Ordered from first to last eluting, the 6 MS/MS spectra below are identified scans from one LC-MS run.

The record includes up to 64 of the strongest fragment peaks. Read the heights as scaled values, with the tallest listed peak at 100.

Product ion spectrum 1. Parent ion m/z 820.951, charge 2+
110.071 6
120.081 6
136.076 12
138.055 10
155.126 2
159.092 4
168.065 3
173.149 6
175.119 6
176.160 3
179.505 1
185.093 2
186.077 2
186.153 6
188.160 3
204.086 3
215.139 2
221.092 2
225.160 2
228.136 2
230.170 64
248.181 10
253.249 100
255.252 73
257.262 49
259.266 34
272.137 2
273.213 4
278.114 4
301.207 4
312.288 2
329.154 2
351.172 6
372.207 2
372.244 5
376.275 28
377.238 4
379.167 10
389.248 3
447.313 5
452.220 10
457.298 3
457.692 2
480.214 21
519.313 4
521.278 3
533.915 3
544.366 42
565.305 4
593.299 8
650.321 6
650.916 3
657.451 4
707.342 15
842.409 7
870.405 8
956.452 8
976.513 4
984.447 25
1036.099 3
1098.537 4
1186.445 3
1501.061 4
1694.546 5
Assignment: [+229.1629]-C[+45.9877]TIGGYNIPAK[+229.1629], probability 90%
Assigned peaks:
136.08,Imm-Y
228.14,internal IGG
230.17,whole tag
278.11,internal GGY
351.17,a1
376.28,y1
379.17,b1
447.31,y2
452.22,a2
480.21,b2
544.37,y3
565.31,a3
593.30,b3
650.32,b4
657.45,y4
707.34,b5
842.41,a6
870.41,b6
956.45,a7
984.45,b7

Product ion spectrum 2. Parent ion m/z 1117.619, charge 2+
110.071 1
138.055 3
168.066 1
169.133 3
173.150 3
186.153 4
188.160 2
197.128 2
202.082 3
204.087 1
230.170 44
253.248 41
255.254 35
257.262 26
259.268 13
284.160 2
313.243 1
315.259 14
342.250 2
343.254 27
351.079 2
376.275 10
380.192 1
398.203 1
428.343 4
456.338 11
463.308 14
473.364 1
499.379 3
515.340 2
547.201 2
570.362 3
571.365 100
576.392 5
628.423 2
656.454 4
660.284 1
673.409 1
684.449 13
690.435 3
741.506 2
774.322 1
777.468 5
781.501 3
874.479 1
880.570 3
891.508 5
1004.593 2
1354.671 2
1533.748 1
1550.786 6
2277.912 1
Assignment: [+229.1629]-LIDIPVSNC[+45.9877]LNSNISK[+229.1629], probability 90%
Assigned peaks:
169.13,internal PV-CO
197.13,internal PV
202.08,internal SN
230.17,whole tag
284.16,internal PVS
315.26,a1
343.25,b1
351.08,internal SNC[+45.9877]
376.28,y1
398.20,internal PVSN
428.34,a2
456.34,b2
463.31,y2
547.20,internal PVSNC[+45.9877]
571.37,b3
576.39,y3
656.45,a4
660.28,internal PVSNC[+45.9877]L
673.41,y4-NH3
684.45,b4
690.44,y4
777.47,y5
781.50,b5
874.48,y6-NH3
880.57,b6
891.51,y6
1004.59,y7
1354.67,y10
1533.75,y12-NH3
1550.79,y12

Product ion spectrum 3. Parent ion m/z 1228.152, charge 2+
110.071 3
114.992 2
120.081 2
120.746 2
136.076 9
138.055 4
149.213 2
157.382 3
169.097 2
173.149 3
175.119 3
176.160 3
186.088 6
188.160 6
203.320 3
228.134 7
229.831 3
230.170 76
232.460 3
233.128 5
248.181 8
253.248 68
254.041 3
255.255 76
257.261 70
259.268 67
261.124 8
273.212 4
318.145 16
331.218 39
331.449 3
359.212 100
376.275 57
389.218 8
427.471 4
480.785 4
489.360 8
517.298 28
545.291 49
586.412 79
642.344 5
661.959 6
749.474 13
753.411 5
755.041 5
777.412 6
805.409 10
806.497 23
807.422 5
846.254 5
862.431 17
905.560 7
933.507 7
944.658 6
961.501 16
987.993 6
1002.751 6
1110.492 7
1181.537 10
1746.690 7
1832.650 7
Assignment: [+229.1629]-EWPYGVC[+45.9877]AINAAVGYPIK[+229.1629], probability 90%
Assigned peaks:
136.08,Imm-Y
186.09,internal NA
228.13,internal IN
230.17,whole tag
233.13,internal PY-CO
261.12,internal PY
318.15,internal PYG
331.22,a1
359.21,b1
376.28,y1
489.36,y2
517.30,a2
545.29,b2
586.41,y3
642.34,b3
749.47,y4
777.41,a4
805.41,b4
806.50,y5
862.43,b5
905.56,y6
933.51,a6
961.50,b6
1110.49,b7
1181.54,b8

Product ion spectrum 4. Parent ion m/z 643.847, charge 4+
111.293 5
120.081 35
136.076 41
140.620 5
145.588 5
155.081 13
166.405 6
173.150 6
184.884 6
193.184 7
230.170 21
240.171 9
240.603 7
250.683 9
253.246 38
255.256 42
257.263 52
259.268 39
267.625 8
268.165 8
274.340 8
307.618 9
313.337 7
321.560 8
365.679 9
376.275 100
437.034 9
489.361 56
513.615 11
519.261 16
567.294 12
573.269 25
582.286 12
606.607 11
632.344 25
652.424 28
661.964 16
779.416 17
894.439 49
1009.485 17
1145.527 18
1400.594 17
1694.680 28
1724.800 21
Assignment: [+229.1629]-DSSLFDNPGLAC[+45.9877]LALQYIK[+229.1629], probability 90%
Assigned peaks:
120.08,Imm-F
136.08,Imm-Y
155.08,internal PG
230.17,whole tag
268.17,internal PGL
376.28,y1
489.36,y2
519.26,b3
632.34,b4
652.42,y3
779.42,b5
894.44,b6
1145.53,b9-NH3

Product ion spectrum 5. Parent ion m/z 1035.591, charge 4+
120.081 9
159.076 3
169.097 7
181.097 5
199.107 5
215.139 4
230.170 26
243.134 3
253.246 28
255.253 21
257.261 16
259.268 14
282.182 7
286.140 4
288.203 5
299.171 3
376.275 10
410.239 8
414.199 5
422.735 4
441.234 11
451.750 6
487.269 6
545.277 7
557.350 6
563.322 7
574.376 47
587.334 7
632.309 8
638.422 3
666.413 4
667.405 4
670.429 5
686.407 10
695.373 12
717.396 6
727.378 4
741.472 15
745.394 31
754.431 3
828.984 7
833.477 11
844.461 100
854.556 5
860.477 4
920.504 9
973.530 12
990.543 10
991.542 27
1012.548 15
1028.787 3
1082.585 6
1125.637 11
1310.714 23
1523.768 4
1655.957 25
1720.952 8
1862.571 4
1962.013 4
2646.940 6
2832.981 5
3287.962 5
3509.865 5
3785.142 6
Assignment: [TMT6plex]-DAESIVPAIQGIDALIILTSAVPQM[Oxidation]K[TMT6plex]PGFDPTK[TMT6plex], probability 90%
Assigned peaks:
120.08,Imm-F
159.08,internal SA
169.10,internal PA
181.10,internal PT-H2O
199.11,internal PT
215.14,internal LT
230.17,whole tag
282.18,internal PAI
286.14,internal GID
299.17,internal IQG
376.28,y1
410.24,internal PAIQ
414.20,internal QGID
545.28,b3
557.35,y3-NH3
574.38,y3
632.31,b4
717.40,a5
727.38,b5-H2O
745.39,b5
844.46,b6
860.48,y11++
990.54,y7
1012.55,b8
1125.64,b9
1310.71,b11
1655.96,y11-CH4SO

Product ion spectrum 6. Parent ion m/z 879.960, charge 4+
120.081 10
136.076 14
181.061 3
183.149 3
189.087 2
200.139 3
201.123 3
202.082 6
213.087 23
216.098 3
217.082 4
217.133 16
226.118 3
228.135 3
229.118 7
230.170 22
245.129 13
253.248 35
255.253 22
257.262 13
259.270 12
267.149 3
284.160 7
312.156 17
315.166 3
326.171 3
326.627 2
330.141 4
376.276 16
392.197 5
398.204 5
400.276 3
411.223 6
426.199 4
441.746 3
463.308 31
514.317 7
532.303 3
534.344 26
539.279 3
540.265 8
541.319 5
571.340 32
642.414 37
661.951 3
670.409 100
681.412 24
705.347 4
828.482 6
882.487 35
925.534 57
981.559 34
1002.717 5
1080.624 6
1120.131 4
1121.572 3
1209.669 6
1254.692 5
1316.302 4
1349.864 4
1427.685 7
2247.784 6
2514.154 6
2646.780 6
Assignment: [+229.1629]-GLNGVPDVVEC[+45.9877]SYVQSNIISELPFFASK[+229.1629], probability 90%
Assigned peaks:
120.08,Imm-F
136.08,Imm-Y
189.09,internal SE-CO
200.14,internal LN-CO
201.12,internal IS
202.08,internal SN
213.09,internal PD
216.10,internal QS
217.08,internal SE
217.13,internal PF-CO
228.14,internal LN
229.12,internal VE
230.17,whole tag
245.13,internal PF
312.16,internal VPD
315.17,internal VQS
330.14,internal QSN
376.28,y1
392.20,internal PFF
400.28,b2
411.22,internal VPDV
463.31,y2
514.32,b3
534.34,y3
540.27,internal PDVVE
571.34,b4
642.41,a5
670.41,b5
681.41,y4
828.48,y5
882.49,b7
925.53,y6
981.56,b8
1080.62,b9
1209.67,b10
1254.69,y9
1427.69,b12-H2O

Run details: The sample comes from Lathyrus oleraceus subsp. oleraceus. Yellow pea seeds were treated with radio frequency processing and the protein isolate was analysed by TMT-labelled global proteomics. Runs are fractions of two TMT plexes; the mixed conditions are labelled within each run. Recorded for this sample: material: seed protein isolate. Digestion enzyme: trypsin. Measurements were performed with Q Exactive as the instrument.